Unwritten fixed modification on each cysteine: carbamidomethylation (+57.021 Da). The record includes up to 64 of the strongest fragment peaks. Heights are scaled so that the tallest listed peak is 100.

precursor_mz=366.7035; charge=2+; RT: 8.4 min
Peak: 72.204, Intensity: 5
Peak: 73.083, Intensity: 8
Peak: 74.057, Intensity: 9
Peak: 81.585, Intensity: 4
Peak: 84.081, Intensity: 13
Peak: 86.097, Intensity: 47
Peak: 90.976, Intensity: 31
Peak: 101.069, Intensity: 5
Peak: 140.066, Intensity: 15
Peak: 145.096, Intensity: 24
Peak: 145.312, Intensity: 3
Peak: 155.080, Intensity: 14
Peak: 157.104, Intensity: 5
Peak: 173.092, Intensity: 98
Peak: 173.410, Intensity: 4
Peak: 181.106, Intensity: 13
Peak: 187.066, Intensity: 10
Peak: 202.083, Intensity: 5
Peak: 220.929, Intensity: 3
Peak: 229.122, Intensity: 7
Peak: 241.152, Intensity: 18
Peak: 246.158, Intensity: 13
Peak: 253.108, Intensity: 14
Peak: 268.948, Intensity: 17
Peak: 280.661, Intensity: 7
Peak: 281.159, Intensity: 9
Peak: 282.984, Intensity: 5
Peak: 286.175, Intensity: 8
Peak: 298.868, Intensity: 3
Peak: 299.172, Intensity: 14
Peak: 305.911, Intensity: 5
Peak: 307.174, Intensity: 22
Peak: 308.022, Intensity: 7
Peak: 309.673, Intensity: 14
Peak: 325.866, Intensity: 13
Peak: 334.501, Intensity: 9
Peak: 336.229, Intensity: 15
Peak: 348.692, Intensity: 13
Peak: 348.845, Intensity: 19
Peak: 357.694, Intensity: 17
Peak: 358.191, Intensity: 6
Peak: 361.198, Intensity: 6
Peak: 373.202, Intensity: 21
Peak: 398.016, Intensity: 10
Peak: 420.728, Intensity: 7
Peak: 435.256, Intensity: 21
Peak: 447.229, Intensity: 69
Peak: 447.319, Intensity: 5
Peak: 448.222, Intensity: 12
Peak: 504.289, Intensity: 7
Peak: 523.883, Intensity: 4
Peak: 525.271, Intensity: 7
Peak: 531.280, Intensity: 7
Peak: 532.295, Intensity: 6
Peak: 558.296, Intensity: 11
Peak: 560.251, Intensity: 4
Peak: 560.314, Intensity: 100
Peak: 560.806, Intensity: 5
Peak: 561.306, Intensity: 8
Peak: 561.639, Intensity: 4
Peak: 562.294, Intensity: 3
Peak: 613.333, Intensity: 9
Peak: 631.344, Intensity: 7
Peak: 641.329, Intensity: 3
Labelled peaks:
246.158: y2
447.229: y4
560.314: y5
280.661: y5^2
631.344: y6
173.092: b2
286.175: b3
373.202: b4
558.296: b6
613.333: y6-H2O
307.174: y6-H2O^2
155.080: b2-H2O
145.096: a2
357.694: precursor-H2O^2
358.191: precursor-NH3^2
202.083: internal SN
86.097: imm. L/I
Putative peptide: TALSNAR
Reliability: 99%
Modifications: none
Elemental formula: C29H53N11O11
Calculated monoisotopic mass: 731.3926 Da
Explained intensity: 53%

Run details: The origin of the sample is Haloferax mediterranei ATCC 33500. Peptides were produced with trypsin as the protease. MS/MS fragmentation: CID.